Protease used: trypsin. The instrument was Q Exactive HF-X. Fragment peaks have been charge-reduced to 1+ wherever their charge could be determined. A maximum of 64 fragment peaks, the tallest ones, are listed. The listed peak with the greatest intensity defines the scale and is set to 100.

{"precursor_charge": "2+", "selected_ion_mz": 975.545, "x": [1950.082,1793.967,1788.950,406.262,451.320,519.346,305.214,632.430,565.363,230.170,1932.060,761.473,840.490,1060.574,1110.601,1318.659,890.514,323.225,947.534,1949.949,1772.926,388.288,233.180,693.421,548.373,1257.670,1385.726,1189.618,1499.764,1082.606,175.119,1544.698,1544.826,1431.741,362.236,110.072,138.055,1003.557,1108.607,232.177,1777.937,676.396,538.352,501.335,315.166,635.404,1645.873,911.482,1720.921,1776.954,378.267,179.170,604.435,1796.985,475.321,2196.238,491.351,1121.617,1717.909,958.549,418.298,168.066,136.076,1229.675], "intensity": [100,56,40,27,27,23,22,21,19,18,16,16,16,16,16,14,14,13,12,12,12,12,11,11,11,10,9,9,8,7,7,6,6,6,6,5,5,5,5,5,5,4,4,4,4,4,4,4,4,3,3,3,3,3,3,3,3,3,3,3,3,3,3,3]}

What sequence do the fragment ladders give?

Given a precursor m/z of 975.545 and a charge of 2+, the neutral mass equals 1949.075 Da.

y ladder as read from the C-terminus, with water plus a proton (19.018) as the base:
y1 451.320: +432.302 = K(+304.21)
y2 565.363: +114.043 = N
y3 693.421: +128.058 = Q
y4 840.490: +147.069 = F
y5 1003.557: +163.067 = Y
y6 1060.574: +57.017 = G
y7 1189.618: +129.044 = E
y8 1318.659: +129.041 = E
y9 1431.741: +113.082 = L/I
y10 1544.826: +113.085 = L/I
Interval from the last y ion to the full peptide (MH+): 405.26 = T with the terminal +304.21

In the b series, reading runs from the N-terminus and begins at a proton (1.007):
b1 406.262: +405.255 = T with the terminal +304.21
b2 519.346: +113.084 = L/I
b3 632.430: +113.084 = L/I
b4 761.473: +129.043 = E
b5 890.514: +129.041 = E
b6 947.534: +57.020 = G
b7 1110.601: +163.067 = Y
b8 1257.670: +147.069 = F
b9 1385.726: +128.056 = Q
b10 1499.764: +114.038 = N
End of the b ladder to MH+ - H2O: 432.31 = K(+304.21)

For the matched peptide, (+304.21)-TLIEEGYFQNK(+304.21), the calculated mass is 1949.076 Da. The ladders do not distinguish L from I.

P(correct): 0.99
Interpreted peaks: 136.08 = Imm-Y, 305.21 = tag ion, 378.27 = a1, 406.26 = b1, 451.32 = y1, 491.35 = a2, 501.34 = b2-H2O, 519.35 = b2, 565.36 = y2, 604.44 = a3, 632.43 = b3, 676.40 = y3-NH3, 693.42 = y3, 761.47 = b4, 840.49 = y4, 890.51 = b5, 947.53 = b6, 1003.56 = y5, 1060.57 = y6, 1082.61 = a7, 1110.60 = b7, 1189.62 = y7, 1229.68 = a8, 1257.67 = b8, 1318.66 = y8, 1385.73 = b9, 1431.74 = y9, 1499.76 = b10, 1544.83 = y10, 1950.08 = p